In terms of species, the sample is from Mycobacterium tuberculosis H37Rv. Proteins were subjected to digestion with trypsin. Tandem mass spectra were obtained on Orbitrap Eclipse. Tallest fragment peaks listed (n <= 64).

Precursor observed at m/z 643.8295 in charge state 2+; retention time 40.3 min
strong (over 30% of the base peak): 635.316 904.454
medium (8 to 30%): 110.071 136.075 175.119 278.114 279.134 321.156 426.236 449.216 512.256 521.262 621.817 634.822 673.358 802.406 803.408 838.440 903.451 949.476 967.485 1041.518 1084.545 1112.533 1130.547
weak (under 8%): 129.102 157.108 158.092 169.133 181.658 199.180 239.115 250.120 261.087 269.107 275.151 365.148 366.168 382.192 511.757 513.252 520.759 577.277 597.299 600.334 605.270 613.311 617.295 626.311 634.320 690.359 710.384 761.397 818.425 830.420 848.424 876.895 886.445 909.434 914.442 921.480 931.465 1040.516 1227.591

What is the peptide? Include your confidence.
RYEQIASTYR
Confidence in the match: firm

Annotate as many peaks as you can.
136.075 → Y immonium
157.108 → y1-H2O
158.092 → y1-NH3
175.119 → y1
321.156 → y2-NH3
449.216 → b3
577.277 → b4
597.299 → y5
634.822 → p-H2O++
635.316 → p-NH3++
690.359 → b5
710.384 → y6
761.397 → b6
830.420 → b7-H2O
838.440 → y7
848.424 → b7
921.480 → a8
931.465 → b8-H2O
949.476 → b8
967.485 → y8
1084.545 → a9
1112.533 → b9
1130.547 → y9
Likely also present: LMHTEGEIAGAR [z=2] - b3 382.192, y8 802.406, y9 903.451, y10 1040.516